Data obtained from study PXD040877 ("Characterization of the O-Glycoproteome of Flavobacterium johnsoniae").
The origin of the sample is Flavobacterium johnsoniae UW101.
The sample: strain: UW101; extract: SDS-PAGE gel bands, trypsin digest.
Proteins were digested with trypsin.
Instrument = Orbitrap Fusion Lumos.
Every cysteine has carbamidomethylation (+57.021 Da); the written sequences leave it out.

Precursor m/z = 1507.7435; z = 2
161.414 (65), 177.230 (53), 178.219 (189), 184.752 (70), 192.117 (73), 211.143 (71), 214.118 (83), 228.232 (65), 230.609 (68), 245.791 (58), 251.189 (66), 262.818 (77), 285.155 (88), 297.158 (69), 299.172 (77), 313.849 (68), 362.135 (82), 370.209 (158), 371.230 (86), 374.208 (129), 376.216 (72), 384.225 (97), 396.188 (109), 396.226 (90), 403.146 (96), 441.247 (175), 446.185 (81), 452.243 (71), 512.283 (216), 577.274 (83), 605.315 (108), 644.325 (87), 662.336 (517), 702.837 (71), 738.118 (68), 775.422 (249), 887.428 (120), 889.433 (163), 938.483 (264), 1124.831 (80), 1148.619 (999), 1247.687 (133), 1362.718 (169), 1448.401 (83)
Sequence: AAVQAAYTTM(ox)WNSQIDVPLYIGSEEIK (prob. 0.90)
Cleavages seen: 10 of 26
Observed mass: 3013.472 Da
Residues the ladder does not order: A1-Q4, Y7-I15, P18-L19, S23-K27
Identified fragments:
605.315  y5
662.336  y6
775.422  y7
938.483  y8
1148.619  y10
1247.687  y11
1362.718  y12
370.209  b4
441.247  b5
512.283  b6
371.230  y3-H2O
644.325  y6-H2O
211.143  int PL
299.172  int AVQ
374.208  int PLY
403.146  int GSEE